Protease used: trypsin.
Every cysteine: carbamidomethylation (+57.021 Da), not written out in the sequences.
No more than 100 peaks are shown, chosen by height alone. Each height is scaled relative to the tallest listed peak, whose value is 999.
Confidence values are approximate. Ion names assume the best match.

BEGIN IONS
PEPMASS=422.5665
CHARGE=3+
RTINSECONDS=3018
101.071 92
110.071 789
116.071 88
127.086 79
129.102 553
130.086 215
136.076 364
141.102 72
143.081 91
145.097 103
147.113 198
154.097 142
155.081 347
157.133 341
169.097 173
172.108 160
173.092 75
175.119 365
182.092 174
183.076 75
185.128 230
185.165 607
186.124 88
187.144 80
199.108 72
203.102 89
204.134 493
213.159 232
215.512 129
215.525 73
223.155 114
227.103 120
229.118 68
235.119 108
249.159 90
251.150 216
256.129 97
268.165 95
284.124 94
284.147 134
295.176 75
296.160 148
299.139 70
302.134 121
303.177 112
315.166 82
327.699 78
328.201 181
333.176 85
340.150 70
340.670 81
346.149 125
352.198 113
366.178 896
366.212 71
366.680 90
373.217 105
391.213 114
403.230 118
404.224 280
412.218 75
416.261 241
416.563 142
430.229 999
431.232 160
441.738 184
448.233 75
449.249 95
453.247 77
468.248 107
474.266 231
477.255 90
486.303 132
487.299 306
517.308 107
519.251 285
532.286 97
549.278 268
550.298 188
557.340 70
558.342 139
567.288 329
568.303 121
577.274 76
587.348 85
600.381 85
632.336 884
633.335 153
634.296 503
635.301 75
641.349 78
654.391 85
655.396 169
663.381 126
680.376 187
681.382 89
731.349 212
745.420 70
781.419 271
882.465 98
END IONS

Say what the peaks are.
- 147.113: y1 +K
- 204.134: y2 +G
- 333.176: y3 +E
- 430.229: y4 +P
- 567.288: y5 +H
- 284.147: y5(2+)
- 680.376: y6 +I
- 781.419: y7 +T
- 391.213: y7(2+)
- 882.465: y8 +T
- 441.738: y8(2+)
- 477.255: y9(2+) +A
- 129.102: y1-18
- 130.086: y1-17
- 186.124: y2-18
- 315.166: y3-18
- 412.218: y4-18
- 549.278: y5-18
- 182.092: b2-18
- 183.076: b2-17
- 295.176: b3-18
- 296.160: b3-17
- 366.212: b4-18
- 468.248: b5-17
- 568.303: b6-18
- 101.071: a1
- 172.108: a2
- 416.563: precursor-18(3+)
- 284.124: int. PEG
- 352.198: int. TIH
- 449.249: int. TIHP
- 453.247: int. TTIH
- 110.071: imm(H)
- 431.232: y4 iso1
- 681.382: y6 iso1

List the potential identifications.
QALATTIHPEGK
Estimated confidence: firm

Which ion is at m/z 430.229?
The m/z 430.229 peak is y4, meaning the last 4 residues (PEGK), charge 1+.

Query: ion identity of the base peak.
The peak at m/z 430.229 is assigned to y4, which represents the last 4 residues (PEGK), charge 1+.